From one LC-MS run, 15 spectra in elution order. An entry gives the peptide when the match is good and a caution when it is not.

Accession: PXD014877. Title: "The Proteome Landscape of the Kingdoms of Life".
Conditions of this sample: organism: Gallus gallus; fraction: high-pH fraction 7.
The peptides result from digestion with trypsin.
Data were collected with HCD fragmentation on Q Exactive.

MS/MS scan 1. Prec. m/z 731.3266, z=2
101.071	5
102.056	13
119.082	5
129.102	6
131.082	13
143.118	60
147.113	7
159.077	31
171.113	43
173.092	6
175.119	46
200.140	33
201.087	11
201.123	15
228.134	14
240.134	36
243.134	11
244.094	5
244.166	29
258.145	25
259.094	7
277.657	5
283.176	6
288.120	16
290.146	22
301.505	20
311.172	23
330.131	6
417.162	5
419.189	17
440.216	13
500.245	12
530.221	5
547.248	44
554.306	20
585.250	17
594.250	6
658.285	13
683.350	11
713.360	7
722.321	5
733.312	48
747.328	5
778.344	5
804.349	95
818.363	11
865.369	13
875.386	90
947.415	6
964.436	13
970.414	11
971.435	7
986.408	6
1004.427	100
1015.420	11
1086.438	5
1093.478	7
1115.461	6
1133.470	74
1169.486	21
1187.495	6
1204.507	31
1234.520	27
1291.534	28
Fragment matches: 175.119 y1 +R, 290.146 y2 +D, 419.189 y3 +E, 547.248 y4 +Q, 733.312 y5 +E(+57.02), 804.349 y6 +A, 875.386 y7 +A, 1004.427 y8 +E, 1133.470 y9 +E, 1204.507 y10 +A, 1291.534 y11 +S, 171.113 b2 +GL, 258.145 b3 +S, 530.221 y4-NH3, 1115.461 y9-H2O, 594.250 y10-NH3²⁺, 240.134 b3-H2O, 311.172 b4-H2O, 440.216 b5-H2O, 143.118 a2, 722.321 p-H2O²⁺, 131.082 internal SA-CO, 159.077 internal SA, 173.092 internal AE-CO, 201.087 internal AE, 201.123 internal LS, 259.094 internal EE, 288.120 internal SAE, 330.131 internal AEE, 417.162 internal SAEE, 101.071 Q immonium, 102.056 E immonium
Potential peptides:
* GLSAEEAAE(+57.02)QEDR | 75%
* something else | 25%

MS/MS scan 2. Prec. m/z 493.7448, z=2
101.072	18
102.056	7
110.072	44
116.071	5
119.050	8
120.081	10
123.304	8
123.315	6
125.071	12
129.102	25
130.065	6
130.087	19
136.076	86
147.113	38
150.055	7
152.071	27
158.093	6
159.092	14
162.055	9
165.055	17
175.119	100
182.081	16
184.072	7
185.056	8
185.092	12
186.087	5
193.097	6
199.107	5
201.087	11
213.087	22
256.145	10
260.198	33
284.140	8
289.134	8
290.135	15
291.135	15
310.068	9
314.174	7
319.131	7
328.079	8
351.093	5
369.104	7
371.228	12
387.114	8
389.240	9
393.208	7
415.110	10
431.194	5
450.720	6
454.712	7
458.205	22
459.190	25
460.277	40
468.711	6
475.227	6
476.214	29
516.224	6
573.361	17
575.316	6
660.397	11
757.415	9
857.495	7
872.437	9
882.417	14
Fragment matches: 147.113 y1 +K, 260.198 y2 +I, 389.240 y3 +E, 460.277 y4 +A, 573.361 y5 +L, 660.397 y6 +S, 757.415 y7 +D(-18.01), 872.437 y8 +D, 129.102 y1-H2O, 130.087 y1-NH3, 371.228 y3-H2O, 310.068 b3-NH3, 314.174 internal LAE, 102.056 E immonium
Potential peptides:
* NDD(-18.01)SLAEIK | 65%
* ND(-18.01)DSLAEIK | 20%
* something else | 15%

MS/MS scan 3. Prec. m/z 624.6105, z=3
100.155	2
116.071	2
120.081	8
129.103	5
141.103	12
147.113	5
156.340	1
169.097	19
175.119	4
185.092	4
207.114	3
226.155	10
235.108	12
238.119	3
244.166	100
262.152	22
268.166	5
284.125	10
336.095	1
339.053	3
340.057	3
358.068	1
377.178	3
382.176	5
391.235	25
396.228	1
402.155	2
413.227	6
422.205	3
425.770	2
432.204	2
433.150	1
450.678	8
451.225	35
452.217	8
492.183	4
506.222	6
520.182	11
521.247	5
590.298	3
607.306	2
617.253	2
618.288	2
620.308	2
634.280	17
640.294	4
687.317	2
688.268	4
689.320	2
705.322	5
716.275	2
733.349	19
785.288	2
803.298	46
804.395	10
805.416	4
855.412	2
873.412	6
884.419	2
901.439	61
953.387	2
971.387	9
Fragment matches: 175.119 y1 +R, 262.152 y2 +S, 377.178 y3 +D, 506.222 y4 +E, 634.280 y5 +Q, 733.349 y6 +V, 901.439 y8 +PA, 451.225 y8²⁺, 185.092 b2 +SP, 520.182 b5 +S(+79.97)PA, 688.268 b7 +PA, 803.298 b8 +D, 971.387 b10 +PA, 617.253 y5-NH3, 884.419 y8-NH3, 422.205 b5-H3PO4, 590.298 b7-H3PO4, 705.322 b8-H3PO4, 785.288 b8-H2O, 873.412 b10-H3PO4, 953.387 b10-H2O, 492.183 a5, 141.103 internal PA-CO, 169.097 internal PA, 268.166 internal PAV, 284.125 internal PAD, 336.095 internal S(+79.97)PA, 396.228 internal PAVQ, 433.150 internal PS(+79.97)PA, 452.217 internal PAPAD, 640.294 internal PAVQED
Potential peptides:
* SPS(+79.97)PAPADPAPAVQEDSR | 55%
* S(+79.97)PSPAPADPAPAVQEDSR | 40%

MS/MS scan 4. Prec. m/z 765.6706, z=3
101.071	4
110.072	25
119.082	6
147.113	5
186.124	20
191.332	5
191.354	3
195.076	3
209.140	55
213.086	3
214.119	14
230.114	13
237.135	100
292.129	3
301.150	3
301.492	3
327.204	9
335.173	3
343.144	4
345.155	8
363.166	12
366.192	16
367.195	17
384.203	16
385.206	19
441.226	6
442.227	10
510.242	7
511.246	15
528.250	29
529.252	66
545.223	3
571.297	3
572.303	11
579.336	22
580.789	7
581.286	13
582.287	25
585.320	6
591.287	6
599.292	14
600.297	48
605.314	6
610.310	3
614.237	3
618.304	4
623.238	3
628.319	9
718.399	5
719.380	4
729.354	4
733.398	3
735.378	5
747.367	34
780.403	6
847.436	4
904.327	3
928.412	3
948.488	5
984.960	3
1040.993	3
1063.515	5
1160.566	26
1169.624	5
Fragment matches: 147.113 y1 +K, 605.314 y5, 718.399 y6 +L, 847.436 y7 +E, 948.488 y8 +T, 1063.515 y9 +D, 1160.566 y10 +P, 580.789 y10²⁺, 230.114 b2 +TQ, 301.150 b3 +A, 545.223 b5 +DE, 213.086 b2-NH3, 614.237 b6-H2O, 101.071 Q immonium, 581.286 y10²⁺ 13C
Potential peptides:
* TQADESSDGNQPDTELSELEK picked at isotope +2 | 85%
* something else | 15%
Backbone bonds with an ion: 10 of 20
Protein match: Fanconi anemia group D2 protein (FANCD2, Q68Y81)

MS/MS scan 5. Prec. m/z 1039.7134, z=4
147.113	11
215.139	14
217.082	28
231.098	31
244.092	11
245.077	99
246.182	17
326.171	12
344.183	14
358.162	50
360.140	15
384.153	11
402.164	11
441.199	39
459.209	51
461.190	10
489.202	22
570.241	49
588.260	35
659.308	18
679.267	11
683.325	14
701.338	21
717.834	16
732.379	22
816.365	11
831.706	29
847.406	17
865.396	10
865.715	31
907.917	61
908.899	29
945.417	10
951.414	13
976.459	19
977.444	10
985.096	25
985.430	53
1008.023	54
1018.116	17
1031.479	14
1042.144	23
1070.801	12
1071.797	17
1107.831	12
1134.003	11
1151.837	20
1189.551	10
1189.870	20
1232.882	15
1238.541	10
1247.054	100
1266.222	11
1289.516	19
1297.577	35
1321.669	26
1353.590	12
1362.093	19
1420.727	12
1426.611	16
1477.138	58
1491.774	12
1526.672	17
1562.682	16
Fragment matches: 147.113 y1 +K, 246.182 y2 +V, 732.379 y6, 847.406 y7 +N(+0.98), 976.459 y8 +E, 717.834 y12²⁺, 907.917 y16²⁺, 1134.003 y20²⁺, 1247.054 y22²⁺ +PE, 831.706 y22³⁺, 1297.577 y23²⁺ +T, 865.396 y23³⁺, 1362.093 y24²⁺ +E, 1426.611 y25²⁺ +E, 951.414 y25³⁺, 1477.138 y26²⁺ +T, 985.096 y26³⁺, 1526.672 y27²⁺ +V, 1018.116 y27³⁺, 1070.801 y29³⁺ +SA, 1151.837 y31³⁺ +DQ, 1266.222 y34³⁺ +TEL, 245.077 b2 +DE, 358.162 b3 +L, 459.209 b4 +T, 588.260 b5 +E, 701.338 b6 +L, 816.365 b7 +D, 1238.541 y22-NH3²⁺, 1353.590 y24-NH3²⁺, 441.199 b4-H2O, 570.241 b5-H2O, 683.325 b6-H2O, 217.082 a2, 215.139 internal LT, 231.098 internal TE, 244.092 internal DQ, 326.171 internal ELT-H2O, 344.183 internal ELT, 360.140 internal TEE, 402.164 internal DQSA, 461.190 internal TEET, 679.267 internal PEGEEH, 985.430 y26³⁺ 13C
Potential peptides:
* DELTELDQSAVTEETPEGEEHPPADSENKEN(+0.98)EVEEVK picked at isotope +2 | 90%
Backbone bonds with an ion: 21 of 36

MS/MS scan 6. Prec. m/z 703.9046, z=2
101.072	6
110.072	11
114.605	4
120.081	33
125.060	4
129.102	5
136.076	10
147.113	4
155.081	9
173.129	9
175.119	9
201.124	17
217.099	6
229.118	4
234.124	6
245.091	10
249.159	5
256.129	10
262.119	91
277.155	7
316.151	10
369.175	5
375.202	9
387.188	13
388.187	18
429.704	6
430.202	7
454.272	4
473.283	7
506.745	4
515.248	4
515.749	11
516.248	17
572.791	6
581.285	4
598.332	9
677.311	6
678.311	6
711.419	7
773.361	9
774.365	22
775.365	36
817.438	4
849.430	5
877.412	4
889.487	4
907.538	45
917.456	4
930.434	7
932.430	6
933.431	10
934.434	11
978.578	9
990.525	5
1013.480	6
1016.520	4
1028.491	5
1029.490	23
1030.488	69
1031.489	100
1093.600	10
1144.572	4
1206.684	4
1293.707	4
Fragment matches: 147.113 y1 +K, 598.332 y6, 711.419 y7 +L, 907.538 y9 +PV, 454.272 y9²⁺, 978.578 y10 +A, 1093.600 y11 +D, 1206.684 y12 +L, 1293.707 y13 +S, 201.124 b2 +IS, 129.102 y1-H2O, 173.129 a2, 110.072 H immonium
Potential peptides:
* ISLDAPVLGASHVK | 99%
Backbone bonds with an ion: 8 of 13
Protein match: Transferrin receptor protein 1 (TFRC, Q90997)

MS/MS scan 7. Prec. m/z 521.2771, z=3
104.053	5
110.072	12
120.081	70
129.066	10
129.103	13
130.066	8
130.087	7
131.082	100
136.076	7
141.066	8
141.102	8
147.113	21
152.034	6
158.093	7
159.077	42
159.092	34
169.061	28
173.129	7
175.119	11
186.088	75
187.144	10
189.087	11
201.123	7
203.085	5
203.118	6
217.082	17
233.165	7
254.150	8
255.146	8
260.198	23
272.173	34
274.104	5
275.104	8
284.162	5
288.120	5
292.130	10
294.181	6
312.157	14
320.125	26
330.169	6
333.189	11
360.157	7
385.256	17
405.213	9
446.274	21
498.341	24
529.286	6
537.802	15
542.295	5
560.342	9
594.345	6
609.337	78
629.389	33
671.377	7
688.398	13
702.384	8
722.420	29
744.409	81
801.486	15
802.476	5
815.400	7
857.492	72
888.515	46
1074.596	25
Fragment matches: 147.113 y1 +K, 260.198 y2 +L, 560.342 y4 +K(+57.02)D, 688.398 y5 +Q, 801.486 y6 +I, 888.515 y7 +S, 1074.596 y8 +W, 537.802 y8²⁺, 594.345 y9²⁺ +L, 702.384 y11²⁺ +DT, 159.077 b2 +SA, 274.104 b3 +D, 129.103 y1-H2O, 130.087 y1-NH3, 671.377 y5-NH3, 529.286 y8-NH3²⁺, 141.066 b2-H2O, 131.082 a2, 288.120 internal ADT, 312.157 internal DTL-H2O, 330.169 internal DTL, 542.295 internal IQK(+57.02)D, 159.092 W immonium
Potential peptides:
* SADTLWSIQK(+57.02)DLK | 70%
* something else | 30%

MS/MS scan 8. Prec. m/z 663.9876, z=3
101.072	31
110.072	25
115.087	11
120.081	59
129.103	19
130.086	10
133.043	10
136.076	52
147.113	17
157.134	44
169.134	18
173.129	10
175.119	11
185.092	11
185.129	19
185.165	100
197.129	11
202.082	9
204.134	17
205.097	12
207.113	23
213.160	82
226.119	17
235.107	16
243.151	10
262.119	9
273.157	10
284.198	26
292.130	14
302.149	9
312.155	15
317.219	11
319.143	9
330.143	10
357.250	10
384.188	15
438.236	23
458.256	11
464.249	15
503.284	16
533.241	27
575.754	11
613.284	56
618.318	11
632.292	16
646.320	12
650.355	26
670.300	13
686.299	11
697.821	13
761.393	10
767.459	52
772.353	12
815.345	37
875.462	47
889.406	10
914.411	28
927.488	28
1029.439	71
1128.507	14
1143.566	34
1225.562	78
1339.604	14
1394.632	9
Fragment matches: 175.119 y1 +R, 686.299 y6, 815.345 y7 +E, 914.411 y8 +V, 1029.439 y9 +D, 1128.507 y10 +V, 1225.562 y11 +P, 613.284 y11²⁺, 1339.604 y12 +N, 670.300 y12²⁺, 772.353 y14²⁺ +GF, 889.406 y16²⁺ +AY, 213.160 b2 +VL, 284.198 b3 +A, 185.165 a2, 157.134 internal LA-CO, 169.134 internal PV-CO, 185.129 internal LA, 197.129 internal PV, 205.097 internal GF, 207.113 internal AY-CO, 235.107 internal AY, 262.119 internal FN, 292.130 internal AYG, 312.155 internal PVD, 319.143 internal GFN, 110.072 H immonium, 120.081 F immonium, 136.076 Y immonium
Potential peptides:
* VLAYGFNPVDVEN(-17.03)GHYGR | 70%
* something else | 30%

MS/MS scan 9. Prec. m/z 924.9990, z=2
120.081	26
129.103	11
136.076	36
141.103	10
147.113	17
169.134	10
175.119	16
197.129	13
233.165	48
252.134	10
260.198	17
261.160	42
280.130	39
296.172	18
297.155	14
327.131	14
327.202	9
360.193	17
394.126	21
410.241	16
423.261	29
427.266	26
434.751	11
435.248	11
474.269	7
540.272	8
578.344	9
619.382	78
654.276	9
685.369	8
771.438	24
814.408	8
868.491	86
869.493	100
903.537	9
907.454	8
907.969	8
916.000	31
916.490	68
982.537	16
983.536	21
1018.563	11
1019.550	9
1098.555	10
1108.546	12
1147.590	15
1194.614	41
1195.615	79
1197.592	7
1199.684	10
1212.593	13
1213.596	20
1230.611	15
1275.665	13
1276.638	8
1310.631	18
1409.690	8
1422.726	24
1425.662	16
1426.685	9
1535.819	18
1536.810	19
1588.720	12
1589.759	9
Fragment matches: 147.113 y1 +K, 260.198 y2 +L, 423.261 y3 +Y, 619.382 y5 +PV, 903.537 y8 +NGL, 1018.563 y9 +D, 1147.590 y10 +E, 1275.665 y11 +Q, 1422.726 y12 +F, 1535.819 y13 +L, 427.266 b3 +QK(+57.02)L, 1230.611 b10, 129.103 y1-H2O, 296.172 b2-H2O, 297.155 b2-NH3, 410.241 b3-NH3, 685.369 b5-NH3, 814.408 b6-NH3, 1212.593 b10-H2O, 1213.596 b10-NH3, 1310.631 b11-NH3, 1409.690 b12-NH3, 916.000 p-H2O²⁺, 916.490 p-NH3²⁺, 169.134 internal PV-CO, 197.129 internal PV, 233.165 internal LF-CO, 261.160 internal LF, 360.193 internal PVY, 120.081 F immonium, 136.076 Y immonium, 1536.810 y13 13C
Potential peptides:
* QK(+57.02)LFQEDNGLPVYLK | 70%
* something else | 30%

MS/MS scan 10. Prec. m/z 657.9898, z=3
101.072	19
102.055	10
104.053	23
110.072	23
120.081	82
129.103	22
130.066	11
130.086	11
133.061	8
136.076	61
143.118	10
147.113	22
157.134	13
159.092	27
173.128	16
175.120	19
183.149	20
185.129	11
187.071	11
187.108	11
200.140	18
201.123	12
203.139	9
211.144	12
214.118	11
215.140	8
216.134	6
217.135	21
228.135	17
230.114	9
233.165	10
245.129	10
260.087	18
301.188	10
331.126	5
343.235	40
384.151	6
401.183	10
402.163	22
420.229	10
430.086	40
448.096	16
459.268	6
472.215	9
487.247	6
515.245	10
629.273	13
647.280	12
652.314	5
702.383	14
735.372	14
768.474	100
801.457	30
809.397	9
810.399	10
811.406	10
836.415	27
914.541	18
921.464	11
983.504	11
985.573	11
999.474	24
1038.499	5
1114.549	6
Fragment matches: 147.113 y1 +K, 420.229 y3 +C(+57.02)L, 735.372 y6 +TDV, 836.415 y7 +T, 999.474 y8 +Y, 647.280 b7, 129.103 y1-H2O, 130.086 y1-NH3, 629.273 b7-H2O, 652.314 p-NH3³⁺, 136.076 Y immonium
Potential peptides:
* C(+57.02)GSVSGVVNLYTTDVC(+57.02)LK | 90%
Backbone bonds with an ion: 6 of 17
Protein match: U3 small nucleolar RNA-associated protein 18 homolog (UTP18, A0A8V1AGS5)

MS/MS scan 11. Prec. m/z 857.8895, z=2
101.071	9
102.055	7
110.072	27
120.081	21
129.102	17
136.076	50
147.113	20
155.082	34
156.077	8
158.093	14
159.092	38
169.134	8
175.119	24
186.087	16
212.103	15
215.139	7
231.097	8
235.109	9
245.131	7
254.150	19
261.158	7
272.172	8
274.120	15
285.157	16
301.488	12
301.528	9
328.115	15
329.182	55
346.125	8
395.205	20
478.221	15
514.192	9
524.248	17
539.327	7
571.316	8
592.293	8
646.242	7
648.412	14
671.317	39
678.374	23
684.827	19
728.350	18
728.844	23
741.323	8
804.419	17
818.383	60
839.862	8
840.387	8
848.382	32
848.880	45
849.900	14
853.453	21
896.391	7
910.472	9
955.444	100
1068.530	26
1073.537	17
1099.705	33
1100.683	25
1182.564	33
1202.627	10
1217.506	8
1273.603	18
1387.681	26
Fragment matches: 175.119 y1 +R, 395.205 y3 +YG, 524.248 y4 +E, 671.317 y5 +F, 818.383 y6 +F, 955.444 y7 +H, 478.221 y7²⁺, 1068.530 y8 +I, 1182.564 y9 +N, 684.827 y10²⁺ +W, 728.350 y11²⁺ +S, 346.125 b3 +EES, 646.242 b5 +WN, 896.391 b7 +IH, 158.093 y1-NH3, 328.115 b3-H2O, 514.192 b4-H2O, 741.323 b6-H2O, 102.055 a1, 231.097 a2, 848.382 p-H2O²⁺, 848.880 p-NH3²⁺, 274.120 internal SW, 110.072 H immonium, 120.081 F immonium, 136.076 Y immonium, 159.092 W immonium
Potential peptides:
* EESWNIHFFEYGR picked at isotope +1 | 99%
Backbone bonds with an ion: 10 of 12

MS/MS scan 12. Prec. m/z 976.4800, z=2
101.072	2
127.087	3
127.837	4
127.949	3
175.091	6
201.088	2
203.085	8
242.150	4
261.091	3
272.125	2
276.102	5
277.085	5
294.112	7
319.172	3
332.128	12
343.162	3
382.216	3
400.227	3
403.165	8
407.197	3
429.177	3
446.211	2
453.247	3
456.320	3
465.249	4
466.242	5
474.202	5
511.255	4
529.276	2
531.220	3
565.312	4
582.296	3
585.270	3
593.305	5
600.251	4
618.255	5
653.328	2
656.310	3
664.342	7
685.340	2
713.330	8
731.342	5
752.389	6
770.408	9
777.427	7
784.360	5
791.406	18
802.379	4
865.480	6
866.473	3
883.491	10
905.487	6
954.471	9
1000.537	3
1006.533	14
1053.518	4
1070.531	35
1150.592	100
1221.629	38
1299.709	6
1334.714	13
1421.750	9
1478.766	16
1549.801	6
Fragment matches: 319.172 y3 +SGR, 466.242 y4 +F, 565.312 y5 +V, 791.406 y7 +PE, 954.471 y8 +Y, 1150.592 y10 +PV, 1221.629 y11 +A, 1334.714 y12 +L, 1421.750 y13 +S, 1478.766 y14 +G, 1549.801 y15 +A, 203.085 b2 +AM, 332.128 b3 +E, 403.165 b4 +A, 474.202 b5 +A, 531.220 b6 +G, 618.255 b7 +S, 731.342 b8 +L, 802.379 b9 +A, 600.251 b7-H2O, 713.330 b8-H2O, 175.091 a2, 446.211 a5, 201.088 internal EA, 261.091 internal ME, 272.125 internal EAA
Potential peptides:
* AMEAAGSLAPVYPEVFSGR | 99%
Backbone bonds with an ion: 13 of 18
Protein match: MMS19 nucleotide excision repair protein (MMS19, A0A8V0ZLK5)

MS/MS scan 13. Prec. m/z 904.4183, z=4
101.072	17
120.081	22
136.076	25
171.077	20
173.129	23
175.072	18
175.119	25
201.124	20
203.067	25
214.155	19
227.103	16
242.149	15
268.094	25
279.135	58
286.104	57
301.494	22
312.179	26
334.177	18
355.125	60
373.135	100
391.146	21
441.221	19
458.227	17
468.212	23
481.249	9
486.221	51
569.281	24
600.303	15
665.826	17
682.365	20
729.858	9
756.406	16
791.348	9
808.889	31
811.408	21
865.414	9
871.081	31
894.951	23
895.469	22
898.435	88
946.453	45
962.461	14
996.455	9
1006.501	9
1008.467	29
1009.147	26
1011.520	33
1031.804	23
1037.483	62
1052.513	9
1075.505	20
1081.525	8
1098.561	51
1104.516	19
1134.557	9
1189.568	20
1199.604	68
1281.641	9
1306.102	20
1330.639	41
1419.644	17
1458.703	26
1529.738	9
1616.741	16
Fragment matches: 175.119 y1 +R, 312.179 y2 +H, 441.221 y3 +E, 569.281 y4 +Q, 682.365 y5 +L, 811.408 y6 +E, 898.435 y7 +S, 1011.520 y8 +I, 1098.561 y9 +S, 1199.604 y10 +T, 600.303 y10²⁺, 1330.639 y11 +M, 665.826 y11²⁺, 1458.703 y12 +Q, 729.858 y12²⁺, 1529.738 y13 +A, 808.889 y14²⁺ +S, 871.081 y23³⁺, 946.453 y25³⁺ +PE, 1008.467 y27³⁺ +GE, 1037.483 y28³⁺ +S, 203.067 b2 +DS, 391.146 b4 +TS, 1081.525 y9-NH3, 286.104 b3-H2O, 373.135 b4-H2O, 486.221 b5-H2O, 175.072 a2, 173.129 internal SI-CO, 201.124 internal SI, 214.155 internal LQ-CO, 227.103 internal EP, 242.149 internal LQ, 458.227 internal SELQ, 101.072 Q immonium
Potential peptides:
* DSTSISGEPEPHSSVLDC(+57.02)VSAQMTSISELQEHR picked at isotope +1 | 99%
Backbone bonds with an ion: 20 of 32
Protein match: ZZ-type zinc finger-containing protein 3 (ZZZ3, F1NID3)

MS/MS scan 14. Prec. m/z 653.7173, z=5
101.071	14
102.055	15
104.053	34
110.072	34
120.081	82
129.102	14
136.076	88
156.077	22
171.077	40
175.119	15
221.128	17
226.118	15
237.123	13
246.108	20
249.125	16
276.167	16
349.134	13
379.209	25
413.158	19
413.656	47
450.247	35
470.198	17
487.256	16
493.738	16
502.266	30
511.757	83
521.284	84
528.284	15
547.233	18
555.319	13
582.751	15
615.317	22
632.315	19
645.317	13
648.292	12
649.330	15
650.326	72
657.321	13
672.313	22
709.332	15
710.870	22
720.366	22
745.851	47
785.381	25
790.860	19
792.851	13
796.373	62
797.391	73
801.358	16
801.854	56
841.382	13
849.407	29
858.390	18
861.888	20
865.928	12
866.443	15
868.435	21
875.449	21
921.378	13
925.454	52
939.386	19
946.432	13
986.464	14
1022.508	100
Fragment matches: 156.077 y1 +H, 875.449 y7, 709.332 y11²⁺, 790.860 y12²⁺ +Y, 841.382 y13²⁺ +T, 555.319 b5, 710.870 b13²⁺, 797.391 b20³⁺, 645.317 b12-H2O²⁺, 101.071 Q immonium, 102.055 E immonium, 110.072 H immonium, 120.081 F immonium, 136.076 Y immonium
Potential peptides:
* KPSLEPDKPAEDIYTYEEFHPFLFSQH | 75%
* something else | 25%

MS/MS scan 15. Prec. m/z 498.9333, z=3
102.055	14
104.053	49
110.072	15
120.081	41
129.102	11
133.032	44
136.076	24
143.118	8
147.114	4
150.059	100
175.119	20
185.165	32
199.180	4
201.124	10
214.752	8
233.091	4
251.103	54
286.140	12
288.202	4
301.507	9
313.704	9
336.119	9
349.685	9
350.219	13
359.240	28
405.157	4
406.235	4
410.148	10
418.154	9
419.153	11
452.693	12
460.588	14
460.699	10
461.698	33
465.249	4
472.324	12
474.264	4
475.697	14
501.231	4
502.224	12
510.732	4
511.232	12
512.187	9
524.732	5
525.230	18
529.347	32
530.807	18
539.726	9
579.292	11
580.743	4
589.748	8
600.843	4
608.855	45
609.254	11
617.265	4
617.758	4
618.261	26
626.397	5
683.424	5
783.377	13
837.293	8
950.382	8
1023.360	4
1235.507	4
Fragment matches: 175.119 y1 +R, 288.202 y2 +L, 359.240 y3 +A, 472.324 y4 +I, 529.347 y5 +G, 626.397 y6 +P, 313.704 y6²⁺, 683.424 y7 +G, 474.264 y9²⁺ +LE(+21.98), 530.807 y10²⁺ +L, 608.855 y12²⁺ +GV, 336.119 b3 +DYG, 251.103 a2, 136.076 Y immonium
Potential peptides:
* DYGVLLEGPGIALR and a sodium ion in place of a proton (+21.982 Da), position not fixed by the fragments | 80%
* DYGVLLEGPGLALR with a sodium ion in place of a proton (+21.982 Da); the site is not settled | 10%